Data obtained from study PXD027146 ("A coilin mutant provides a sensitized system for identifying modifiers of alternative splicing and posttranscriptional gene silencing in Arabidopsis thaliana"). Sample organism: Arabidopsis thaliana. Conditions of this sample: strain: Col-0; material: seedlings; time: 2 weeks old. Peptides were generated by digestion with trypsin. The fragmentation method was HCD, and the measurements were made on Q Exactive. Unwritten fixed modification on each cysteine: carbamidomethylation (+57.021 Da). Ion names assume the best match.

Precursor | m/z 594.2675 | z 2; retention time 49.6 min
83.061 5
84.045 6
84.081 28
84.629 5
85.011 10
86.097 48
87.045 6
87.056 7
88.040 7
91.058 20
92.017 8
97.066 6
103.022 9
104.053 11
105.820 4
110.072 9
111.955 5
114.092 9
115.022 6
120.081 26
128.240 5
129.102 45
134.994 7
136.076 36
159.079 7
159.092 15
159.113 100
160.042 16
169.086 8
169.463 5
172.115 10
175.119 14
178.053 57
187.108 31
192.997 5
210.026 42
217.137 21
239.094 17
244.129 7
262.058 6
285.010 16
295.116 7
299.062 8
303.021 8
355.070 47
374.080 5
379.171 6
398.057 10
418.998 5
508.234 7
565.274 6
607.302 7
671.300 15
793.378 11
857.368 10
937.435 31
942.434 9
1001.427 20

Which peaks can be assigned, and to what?
y1 (175.119) | y3 (508.234) | y4 (671.300) | y5 (857.368) | y7 (1001.427) | b2 (187.108) | b3 (244.129) | y4-CH4SO (607.302) | y5-CH4SO (793.378) | y7-CH4SO (937.435) | a2 (159.113) | M immonium (104.053) | Y immonium (136.076) | W immonium (159.092)

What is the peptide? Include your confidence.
{"SVGSWYM(+15.99)WR": "98%"}

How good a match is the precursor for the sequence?
The theoretical m/z is 594.2688, which gives an error of -2.1 ppm.

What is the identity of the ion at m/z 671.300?
That peak, m/z 671.300, is y4: the last 4 residues (YMWR), charge 1+.

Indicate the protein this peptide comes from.
F18O14.25 (Q9LN45), residues 324 to 332; number of other genes with the same peptide: 8.

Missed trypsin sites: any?
None were missed.